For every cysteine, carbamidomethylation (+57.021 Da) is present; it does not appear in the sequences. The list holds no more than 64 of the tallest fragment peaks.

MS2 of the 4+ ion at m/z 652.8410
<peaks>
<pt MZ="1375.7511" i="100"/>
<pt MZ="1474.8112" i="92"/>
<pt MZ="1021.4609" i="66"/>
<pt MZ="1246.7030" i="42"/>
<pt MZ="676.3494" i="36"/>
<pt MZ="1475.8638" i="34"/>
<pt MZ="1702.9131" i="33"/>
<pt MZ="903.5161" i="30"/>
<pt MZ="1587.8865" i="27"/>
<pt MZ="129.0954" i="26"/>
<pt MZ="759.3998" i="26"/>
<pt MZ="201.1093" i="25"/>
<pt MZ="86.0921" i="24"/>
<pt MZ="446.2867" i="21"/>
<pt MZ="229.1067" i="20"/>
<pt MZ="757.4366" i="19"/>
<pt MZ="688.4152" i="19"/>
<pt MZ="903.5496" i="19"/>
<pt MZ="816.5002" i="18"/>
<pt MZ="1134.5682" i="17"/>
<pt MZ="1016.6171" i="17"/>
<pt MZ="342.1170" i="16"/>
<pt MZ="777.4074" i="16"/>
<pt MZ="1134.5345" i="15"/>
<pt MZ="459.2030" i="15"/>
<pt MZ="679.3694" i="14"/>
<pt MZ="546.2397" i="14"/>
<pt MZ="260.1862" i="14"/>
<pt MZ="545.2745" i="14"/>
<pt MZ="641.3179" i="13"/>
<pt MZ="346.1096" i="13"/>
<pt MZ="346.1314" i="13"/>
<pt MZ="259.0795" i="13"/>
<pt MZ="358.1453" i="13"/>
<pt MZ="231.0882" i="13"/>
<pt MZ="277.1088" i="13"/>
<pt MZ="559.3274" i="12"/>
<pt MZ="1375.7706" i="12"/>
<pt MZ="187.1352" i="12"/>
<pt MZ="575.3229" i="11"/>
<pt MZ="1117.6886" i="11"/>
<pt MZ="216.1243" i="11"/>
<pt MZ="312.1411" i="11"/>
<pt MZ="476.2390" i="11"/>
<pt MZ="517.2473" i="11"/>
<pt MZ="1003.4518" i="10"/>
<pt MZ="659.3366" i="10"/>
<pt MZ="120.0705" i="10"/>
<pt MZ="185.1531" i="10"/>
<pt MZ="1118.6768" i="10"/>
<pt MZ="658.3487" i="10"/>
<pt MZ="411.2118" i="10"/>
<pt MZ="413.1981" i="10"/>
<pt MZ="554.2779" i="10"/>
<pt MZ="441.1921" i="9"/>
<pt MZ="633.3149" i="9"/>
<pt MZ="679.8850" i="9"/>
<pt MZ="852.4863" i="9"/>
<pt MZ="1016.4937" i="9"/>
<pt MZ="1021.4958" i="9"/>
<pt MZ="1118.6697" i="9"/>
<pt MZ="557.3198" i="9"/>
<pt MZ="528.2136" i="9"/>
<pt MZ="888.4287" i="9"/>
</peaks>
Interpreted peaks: y4 at 446.29, internal LTED at 459.20, b4 at 476.24, b5-H2O at 545.27, y5-H2O at 557.32, b6-H2O at 658.35, b6-NH3 at 659.34, y12-H2O++ at 679.37, y12-NH3++ at 679.89, y6 at 688.42, b7-H2O at 759.40, b7 at 777.41, y7 at 816.50, b8-H2O at 888.43, y8 at 903.55, b9-H2O at 1003.45, y9 at 1016.62, b9 at 1021.50, y10 at 1117.69, b10 at 1134.57, y11 at 1246.70, y12 at 1375.77, y13 at 1474.81, y14 at 1587.89, y15 at 1702.91
Leading candidate: AKFESLTEDLVEETISKIESVIK - strong
Elemental formula: C116H194N26O41
Theoretical neutral mass: 2607.3895 Da
Error: -20.9 ppm
Bonds covered: 13 of 22
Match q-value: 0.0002
Taxon: Helicobacter pylori
Residues whose order the peaks leave open: A1-E4, S5-T7, I18-E19, S20-K23

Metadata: The proteins underwent trypsin digestion.